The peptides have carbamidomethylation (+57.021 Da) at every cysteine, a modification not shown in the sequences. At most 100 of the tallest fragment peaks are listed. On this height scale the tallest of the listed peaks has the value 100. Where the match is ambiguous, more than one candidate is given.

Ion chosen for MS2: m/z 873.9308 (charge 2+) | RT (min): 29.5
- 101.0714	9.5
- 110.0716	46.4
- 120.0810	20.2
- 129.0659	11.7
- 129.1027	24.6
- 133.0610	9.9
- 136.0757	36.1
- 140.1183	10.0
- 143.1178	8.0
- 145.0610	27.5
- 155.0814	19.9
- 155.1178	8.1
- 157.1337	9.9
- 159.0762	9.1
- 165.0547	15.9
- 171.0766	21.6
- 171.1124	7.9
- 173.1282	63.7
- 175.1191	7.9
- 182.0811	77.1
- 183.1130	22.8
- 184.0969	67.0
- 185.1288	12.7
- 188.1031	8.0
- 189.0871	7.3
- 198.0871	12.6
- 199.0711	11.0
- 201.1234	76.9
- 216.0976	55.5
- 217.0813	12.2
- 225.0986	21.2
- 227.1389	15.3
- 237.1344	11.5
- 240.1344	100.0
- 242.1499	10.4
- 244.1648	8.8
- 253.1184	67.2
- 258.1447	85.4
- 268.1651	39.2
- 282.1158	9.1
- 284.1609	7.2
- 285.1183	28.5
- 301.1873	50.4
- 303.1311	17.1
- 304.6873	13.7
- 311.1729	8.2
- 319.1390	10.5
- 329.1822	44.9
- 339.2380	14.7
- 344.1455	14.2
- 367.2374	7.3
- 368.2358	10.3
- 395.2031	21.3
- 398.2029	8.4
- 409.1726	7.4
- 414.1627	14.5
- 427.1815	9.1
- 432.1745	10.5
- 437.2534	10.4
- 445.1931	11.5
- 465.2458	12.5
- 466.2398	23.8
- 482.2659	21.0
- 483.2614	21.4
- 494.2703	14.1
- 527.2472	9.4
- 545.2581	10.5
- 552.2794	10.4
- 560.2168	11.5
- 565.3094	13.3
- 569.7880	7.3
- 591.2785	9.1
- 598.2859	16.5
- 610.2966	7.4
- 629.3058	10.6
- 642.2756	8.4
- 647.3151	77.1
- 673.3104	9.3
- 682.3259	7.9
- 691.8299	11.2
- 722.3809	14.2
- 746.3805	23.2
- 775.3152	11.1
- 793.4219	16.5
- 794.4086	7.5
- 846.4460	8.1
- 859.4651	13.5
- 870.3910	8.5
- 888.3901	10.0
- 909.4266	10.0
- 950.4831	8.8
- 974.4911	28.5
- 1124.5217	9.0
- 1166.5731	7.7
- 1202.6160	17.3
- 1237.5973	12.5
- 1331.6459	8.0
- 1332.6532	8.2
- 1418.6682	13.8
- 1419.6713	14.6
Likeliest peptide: ISGASEK(+100.02)DIVHSGLAY (confidence 90%)
Molecular formula: C76H119N19O28
Mass error: -0.1 ppm
Intensity explained: 66%
Backbone bonds with an ion: 12 of 15
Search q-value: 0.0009
Protein's organism: Mus musculus
Measured neutral mass: 1745.847 Da
Residues whose order the peaks leave open: I1-S2, S12-L14
Interpreted peaks:
- 101.07: int GA-CO
- 110.07: immonium H
- 129.07: int GA
- 136.08: immonium Y
- 143.12: int GL-CO
- 145.06: int SG
- 157.13: int LA-CO
- 159.08: int AS
- 171.11: int GL
- 173.13: a2
- 182.08: y1
- 183.11: b2-H2O
- 185.13: int LA
- 189.09: int SE-CO
- 198.09: int SGA-H2O
- 199.07: int SE-H2O
- 201.12: b2
- 216.10: int SGA
- 217.08: int SE
- 225.10: int HS
- 237.13: int VH
- 240.13: b3-H2O
- 242.15: int GLA
- 253.12: y2
- 258.14: b3
- 301.19: a4
- 303.13: int SGAS
- 311.17: b4-H2O
- 329.18: b4
- 344.15: int K(+100.02)D
- 395.20: int HSGL
- 398.20: b5-H2O
- 427.18: int SEK(+100.02)-H2O
- 437.25: int IVHS
- 445.19: int SEK(+100.02)
- 465.25: int DIVH
- 527.25: b6-H2O
- 545.26: b6
- 560.22: int SEK(+100.02)D
- 610.30: b11-H2O 2+
- 629.31: y6-H2O
- 647.32: y6
- 682.33: b13-H2O 2+
- 746.38: y7
- 859.47: y8
- 870.39: b8-H2O
- 888.39: b8
- 974.49: y9
- 1202.62: y10
- 1237.60: b11
- 1331.65: y11
- 1332.65: y11 isotope
- 1418.67: y12
- 1419.67: y12 isotope

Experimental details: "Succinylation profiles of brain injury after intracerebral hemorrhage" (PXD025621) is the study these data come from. Origin (species): Mus musculus. The sample: strain: C57BL/6; material: brain tissue; treatment: sham (saline injection); time: 3 days after surgery; extract: succinyllysine-enriched peptides. Peptides were generated by digestion with trypsin. MS instrument: Q Exactive HF | fragmentation: HCD.